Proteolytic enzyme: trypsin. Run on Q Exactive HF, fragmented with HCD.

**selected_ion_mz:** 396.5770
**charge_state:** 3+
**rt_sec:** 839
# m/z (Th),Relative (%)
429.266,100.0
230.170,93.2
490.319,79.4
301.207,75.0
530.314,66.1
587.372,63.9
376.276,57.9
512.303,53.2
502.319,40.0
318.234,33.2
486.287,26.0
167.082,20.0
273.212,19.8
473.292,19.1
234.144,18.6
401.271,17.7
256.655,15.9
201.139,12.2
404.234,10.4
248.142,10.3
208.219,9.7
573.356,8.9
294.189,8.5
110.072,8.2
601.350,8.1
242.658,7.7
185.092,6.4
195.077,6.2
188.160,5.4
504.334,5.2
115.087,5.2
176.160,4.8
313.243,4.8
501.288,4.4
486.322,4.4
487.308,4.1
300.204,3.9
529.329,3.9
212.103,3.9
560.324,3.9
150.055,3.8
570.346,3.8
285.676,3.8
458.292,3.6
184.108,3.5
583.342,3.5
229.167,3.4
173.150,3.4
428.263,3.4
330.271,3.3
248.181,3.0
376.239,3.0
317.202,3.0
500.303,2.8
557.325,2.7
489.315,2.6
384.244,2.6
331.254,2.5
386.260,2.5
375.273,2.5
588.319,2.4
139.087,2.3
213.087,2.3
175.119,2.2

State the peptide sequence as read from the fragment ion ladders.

The precursor at m/z 396.5770, charge 3+, has a neutral mass of 1186.709 Da.

The y-ion series, read from the C-terminus, with a start of 19.018 (water plus a proton):
y1 376.276: +357.258 = K(+229.16)
y2 490.319: +114.043 = N
y3 587.372: +97.053 = P
Interval from the last y ion to the full peptide (MH+): 600.34 = a stretch of undetermined residues

Stepping through the b ions from the N-terminus, beginning from a proton (1.007):
b1 301.207: +300.200 = A with the terminal +229.16
b2 429.266: +128.059 = Q
b3 530.314: +101.048 = T
b4 601.350: +71.036 = A
Difference between MH+ less water and the last b ion: 568.36 = a stretch of undetermined residues

The assignment is [TMT6plex]-AQTAPNK[TMT6plex], and calculation gives its mass as 1186.708 Da.

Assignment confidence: 99%
Interpreted peaks: 429.266 -> b2 | 230.170 -> intact tag | 490.319 -> y2 | 301.207 -> b1 | 530.314 -> b3 | 587.372 -> y3 | 376.276 -> y1 | 512.303 -> b3-18 | 502.319 -> a3 | 273.212 -> a1 | 473.292 -> y2-17 | 401.271 -> a2 | 573.356 -> a4 | 294.189 -> y3(2+) | 601.350 -> b4 | 212.103 -> internal PN | 570.346 -> y3-17 | 285.676 -> y3-17(2+) | 184.108 -> internal PN-28 | 583.342 -> b4-18